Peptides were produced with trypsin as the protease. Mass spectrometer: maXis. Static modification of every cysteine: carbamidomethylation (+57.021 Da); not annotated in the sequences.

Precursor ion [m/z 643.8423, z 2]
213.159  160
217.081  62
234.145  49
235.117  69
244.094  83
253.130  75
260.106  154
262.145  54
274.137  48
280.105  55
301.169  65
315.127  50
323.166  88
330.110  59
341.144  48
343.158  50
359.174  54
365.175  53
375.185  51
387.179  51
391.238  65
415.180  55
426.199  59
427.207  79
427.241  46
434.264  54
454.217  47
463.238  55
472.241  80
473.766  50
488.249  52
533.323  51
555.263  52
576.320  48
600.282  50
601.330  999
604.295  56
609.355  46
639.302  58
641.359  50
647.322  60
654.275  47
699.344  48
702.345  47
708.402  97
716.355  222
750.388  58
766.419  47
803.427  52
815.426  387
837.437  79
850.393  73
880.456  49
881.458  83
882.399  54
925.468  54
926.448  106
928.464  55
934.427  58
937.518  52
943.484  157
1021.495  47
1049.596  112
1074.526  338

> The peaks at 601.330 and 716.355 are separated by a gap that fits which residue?
The separation is 115.025, consistent with aspartate (D) at residue mass 115.027.

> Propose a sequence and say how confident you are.
IVMQVDPELSR
Confidence: 99%

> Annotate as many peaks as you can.
213.16 is b2 | 260.11 is MQ internal | 301.17 is y5^2+ | 343.16 is QVD internal | 359.17 is VMQ internal | 463.24 is y8-18^2+ | 472.24 is y8^2+ | 601.33 is y5 | 716.36 is y6 | 815.43 is y7 | 925.47 is y8-18 | 926.45 is y8-17 | 943.48 is y8 | 1074.53 is y9

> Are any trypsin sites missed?
None.